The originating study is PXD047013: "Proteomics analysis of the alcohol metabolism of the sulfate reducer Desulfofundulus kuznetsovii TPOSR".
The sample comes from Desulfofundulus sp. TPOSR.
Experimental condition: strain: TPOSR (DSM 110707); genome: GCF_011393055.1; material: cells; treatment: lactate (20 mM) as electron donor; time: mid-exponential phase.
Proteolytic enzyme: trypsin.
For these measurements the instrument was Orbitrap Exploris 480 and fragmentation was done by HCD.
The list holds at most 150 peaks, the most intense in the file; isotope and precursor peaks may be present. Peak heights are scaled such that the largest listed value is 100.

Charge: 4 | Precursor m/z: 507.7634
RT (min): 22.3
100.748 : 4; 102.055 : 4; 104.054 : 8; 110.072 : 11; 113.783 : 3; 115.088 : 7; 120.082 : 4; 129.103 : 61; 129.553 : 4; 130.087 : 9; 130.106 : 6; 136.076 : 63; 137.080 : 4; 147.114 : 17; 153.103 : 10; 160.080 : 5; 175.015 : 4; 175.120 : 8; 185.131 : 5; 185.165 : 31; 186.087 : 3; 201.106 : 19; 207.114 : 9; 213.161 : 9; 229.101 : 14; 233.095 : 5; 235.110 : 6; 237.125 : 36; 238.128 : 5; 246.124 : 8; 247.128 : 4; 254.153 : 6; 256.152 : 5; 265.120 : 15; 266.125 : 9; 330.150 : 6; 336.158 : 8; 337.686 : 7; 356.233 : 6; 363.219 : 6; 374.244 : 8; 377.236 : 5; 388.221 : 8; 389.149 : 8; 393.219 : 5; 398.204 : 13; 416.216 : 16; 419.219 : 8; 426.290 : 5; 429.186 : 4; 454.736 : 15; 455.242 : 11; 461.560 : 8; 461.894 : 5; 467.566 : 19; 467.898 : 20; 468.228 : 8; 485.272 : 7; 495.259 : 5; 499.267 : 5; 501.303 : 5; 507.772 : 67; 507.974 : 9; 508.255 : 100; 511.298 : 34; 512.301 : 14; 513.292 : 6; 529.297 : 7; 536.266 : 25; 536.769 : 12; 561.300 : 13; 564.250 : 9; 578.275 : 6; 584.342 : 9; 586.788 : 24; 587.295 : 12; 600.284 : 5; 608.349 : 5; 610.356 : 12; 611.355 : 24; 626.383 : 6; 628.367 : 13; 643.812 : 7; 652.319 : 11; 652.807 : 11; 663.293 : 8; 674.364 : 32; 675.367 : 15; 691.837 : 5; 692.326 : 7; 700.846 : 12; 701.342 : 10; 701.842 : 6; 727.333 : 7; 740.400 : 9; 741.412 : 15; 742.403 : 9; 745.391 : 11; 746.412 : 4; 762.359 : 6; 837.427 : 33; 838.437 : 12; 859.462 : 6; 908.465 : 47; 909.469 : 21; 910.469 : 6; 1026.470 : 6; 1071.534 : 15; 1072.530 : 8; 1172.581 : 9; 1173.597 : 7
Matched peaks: 136.076 imm Y, 129.103 y1-H2O, 908.465 y7, 237.125 internal TY-CO, 511.298 y4, 837.427 y6, 674.364 y5, 185.165 a2, 536.266 y8^2, 586.788 y9^2, 611.355 b6-NH3, 909.469 y7 isotope, 467.898 y11^3 isotope, 467.566 y11^3, 201.106 internal PM-CO, 147.114 y1, 416.216 internal KEGT, 265.120 internal TY, 454.736 y7^2, 1071.534 y8, 675.367 y5 isotope, 229.101 internal PM, 512.301 y4 isotope, 628.367 b6, 587.295 y9^2 isotope, 838.437 y6 isotope, 610.356 b6-H2O, 536.769 y8^2 isotope, 700.846 y11^2, 652.319 y10^2, 455.242 y7^2 isotope, 110.072 imm H, 701.342 y11^2 isotope, 207.114 internal YA-CO, 213.161 b2, 266.125 internal HQ, 1172.581 y9, 130.087 y1-NH3, 564.250 internal PMTYA, 104.054 imm M, 468.228 y11^3 2nd isotope, 419.219 y6^2, 336.158 internal TYA, 374.244 y3, 1072.530 y8 isotope, 337.686 y5^2, 643.812 y10-NH3^2, 692.326 y11-NH3^2, 330.150 internal TPM, 235.110 internal YA, 578.275 y9-NH3^2, 356.233 y3-H2O, 701.842 y11^2 2nd isotope, 910.469 y7 2nd isotope, 130.106 y1-H2O isotope, 363.219 b7^2, 233.095 internal MT, 691.837 y11-H2O^2, 256.152 y4^2, 238.128 internal TY-CO isotope, 137.080 imm Y isotope, 102.055 imm E
Matches:
* VLKEGTPMTYAYYHQVK (secure)
Mods: none
Molecular formula: C94H142N22O26S
Precursor error: +2.9 ppm
Explained intensity: 65%
Backbone bonds with an ion: 11 of 16
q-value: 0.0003
From protein: High molecular weight rubredoxin (GFC01_00965, A0A6N7ING5)
Location: 138-154
Cleavage: one end was not made by the enzyme
Order taken from the database: V1-L2, K3-T6, Q15-V16